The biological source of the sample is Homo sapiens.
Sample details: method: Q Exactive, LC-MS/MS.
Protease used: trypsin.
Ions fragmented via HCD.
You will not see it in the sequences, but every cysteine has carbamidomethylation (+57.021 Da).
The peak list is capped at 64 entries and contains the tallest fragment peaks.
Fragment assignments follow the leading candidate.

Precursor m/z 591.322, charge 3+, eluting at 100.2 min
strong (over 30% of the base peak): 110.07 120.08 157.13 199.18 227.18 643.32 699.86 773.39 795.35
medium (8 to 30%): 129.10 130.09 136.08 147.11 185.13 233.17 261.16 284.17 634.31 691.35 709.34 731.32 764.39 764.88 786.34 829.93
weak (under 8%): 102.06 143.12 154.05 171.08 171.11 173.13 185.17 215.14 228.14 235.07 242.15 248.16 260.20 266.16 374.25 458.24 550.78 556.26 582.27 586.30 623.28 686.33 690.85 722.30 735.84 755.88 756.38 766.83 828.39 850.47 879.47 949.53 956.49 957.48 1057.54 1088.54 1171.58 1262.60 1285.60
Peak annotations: y1 +K = 147.11, y2 +H = 284.17, y4 +SS = 458.24, y9 = 956.49, y10 +T = 1057.54, y11 +N = 1171.58, y11^2+ = 586.30, y12^2+ +N = 643.32, y13^2+ +L = 699.86, y14^2+ +F = 773.39, y15^2+ +I = 829.93, b2 +II = 227.18, b3 +F = 374.25, y1-H2O = 129.10, y1-NH3 = 130.09, y2-H2O = 266.16, y12-H2O^2+ = 634.31, y13-H2O^2+ = 690.85, y13-NH3^2+ = 691.35, y14-H2O^2+ = 764.39, y14-NH3^2+ = 764.88, a2 = 199.18, int(GL-CO) = 143.12, int(GL) = 171.11, int(LN) = 228.14, int(IF-CO) = 233.17, int(IF) = 261.16, immonium H = 110.07, immonium F = 120.08
Sequence: IIFLNNTGGLRDSSHK
Probability: 0.99
PTMs: none | Chemical formula: C77H126N24O24 | Explained intensity: 69% | Protein match: N-acetylglutamate synthase, mitochondrial (NAGS, Q8N159) | Position in protein: 290-305 | Observed mass: 1770.944 Da | Order not fixed by the main ion series: G8-D12